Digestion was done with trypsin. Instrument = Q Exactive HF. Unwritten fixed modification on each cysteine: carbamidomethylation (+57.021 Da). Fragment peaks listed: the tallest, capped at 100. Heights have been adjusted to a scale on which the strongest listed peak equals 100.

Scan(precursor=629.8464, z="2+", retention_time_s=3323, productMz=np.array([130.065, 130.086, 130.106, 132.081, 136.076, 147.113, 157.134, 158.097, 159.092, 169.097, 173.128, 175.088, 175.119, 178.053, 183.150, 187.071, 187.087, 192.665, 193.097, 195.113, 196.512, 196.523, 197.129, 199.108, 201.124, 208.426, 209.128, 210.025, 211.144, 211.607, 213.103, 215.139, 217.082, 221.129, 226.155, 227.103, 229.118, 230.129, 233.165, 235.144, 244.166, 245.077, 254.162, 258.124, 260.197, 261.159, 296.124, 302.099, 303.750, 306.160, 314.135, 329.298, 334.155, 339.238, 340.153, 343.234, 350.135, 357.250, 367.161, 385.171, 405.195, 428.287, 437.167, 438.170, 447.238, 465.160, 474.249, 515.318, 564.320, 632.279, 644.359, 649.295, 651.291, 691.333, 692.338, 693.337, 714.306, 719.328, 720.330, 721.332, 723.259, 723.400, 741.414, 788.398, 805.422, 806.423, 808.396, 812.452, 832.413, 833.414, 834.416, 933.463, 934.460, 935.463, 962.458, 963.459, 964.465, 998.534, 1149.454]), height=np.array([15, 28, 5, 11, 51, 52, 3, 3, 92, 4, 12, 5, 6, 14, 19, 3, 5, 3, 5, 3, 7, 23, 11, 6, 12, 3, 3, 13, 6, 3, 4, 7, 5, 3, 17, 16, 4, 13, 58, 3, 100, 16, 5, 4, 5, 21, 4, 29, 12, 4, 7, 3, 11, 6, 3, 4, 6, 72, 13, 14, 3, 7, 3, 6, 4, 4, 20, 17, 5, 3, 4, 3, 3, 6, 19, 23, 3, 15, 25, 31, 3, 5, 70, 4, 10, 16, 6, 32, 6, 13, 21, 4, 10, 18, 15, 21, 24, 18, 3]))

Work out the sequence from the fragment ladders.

The precursor m/z of 629.8464 at charge 2+ translates to a neutral mass of 1257.678 Da.

Series: y; read from: C-terminus; start: water plus a proton (19.018):
y1 147.113: +128.095 = K
y2 260.197: +113.084 = L/I
y3 357.250: +97.053 = P
y4 428.287: +71.037 = A
y5 515.318: +87.031 = S
y6 644.359: +129.041 = E
y7 741.414: +97.055 = P
y8 812.452: +71.038 = A
y9 998.534: +186.082 = W
The whole peptide (MH+) lies 260.15 above the last y ion, matching a mass that would fit F + L/I

From the N-terminus, the b series, with one proton (1.007) as its origin:
b2 261.159: +260.152 = a mass that would fit F + L/I
b3 447.238: +186.079 = W

What the steps support is [260.152 Da]WAPESAPLK; they leave the rest open. L stands for leucine or isoleucine, which have the same mass.

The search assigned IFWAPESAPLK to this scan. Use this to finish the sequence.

- IF: calculated 260.152, observed 260.152
Calculated mass 1257.676 Da; observed 1257.678 Da.

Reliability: secure
Explained peaks:
mz,ion
130.086,y1-NH3
147.113,y1
159.092,Imm-W
233.165,a2
260.197,y2
261.159,b2
296.124,int(PES-H2O)
314.135,int(PES)
339.238,y3-H2O
357.250,y3
385.171,int(APES)
405.195,int(FWA)
428.287,y4
447.238,b3
515.318,y5
644.359,y6
723.400,y7-H2O
741.414,y7
812.452,y8
998.534,y9